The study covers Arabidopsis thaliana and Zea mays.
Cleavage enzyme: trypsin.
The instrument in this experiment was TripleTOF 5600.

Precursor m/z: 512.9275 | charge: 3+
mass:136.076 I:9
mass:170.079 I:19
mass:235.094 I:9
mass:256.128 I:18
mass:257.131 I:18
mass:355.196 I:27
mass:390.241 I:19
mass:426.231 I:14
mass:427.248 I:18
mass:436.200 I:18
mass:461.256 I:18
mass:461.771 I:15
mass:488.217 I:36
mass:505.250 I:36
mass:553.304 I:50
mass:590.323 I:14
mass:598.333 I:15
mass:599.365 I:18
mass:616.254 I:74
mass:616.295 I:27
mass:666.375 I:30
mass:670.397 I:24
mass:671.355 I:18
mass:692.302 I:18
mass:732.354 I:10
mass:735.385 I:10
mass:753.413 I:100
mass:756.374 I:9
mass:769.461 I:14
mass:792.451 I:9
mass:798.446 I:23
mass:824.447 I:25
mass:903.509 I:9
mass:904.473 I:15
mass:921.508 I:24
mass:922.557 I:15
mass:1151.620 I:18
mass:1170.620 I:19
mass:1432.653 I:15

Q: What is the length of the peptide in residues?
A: A total of 14 residues.

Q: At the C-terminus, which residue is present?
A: K, lysine.

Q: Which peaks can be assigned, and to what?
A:
| m/z | ion |
|---|---|
| 390.241 | y4 |
| 553.304 | y5 |
| 666.375 | y6 |
| 753.413 | y7 |
| 824.447 | y8 |
| 921.508 | y9 |
| 461.256 | y9²⁺ |
| 488.217 | b4 |
| 616.254 | b5 |
| 436.200 | b8²⁺ |
| 735.385 | y7-H2O |
| 903.509 | y9-H2O |
| 904.473 | y9-NH3 |
| 256.128 | int(PAS) |
| 136.076 | imm(Y) |

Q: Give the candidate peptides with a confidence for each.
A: DRTDQPASLYAATK [99%]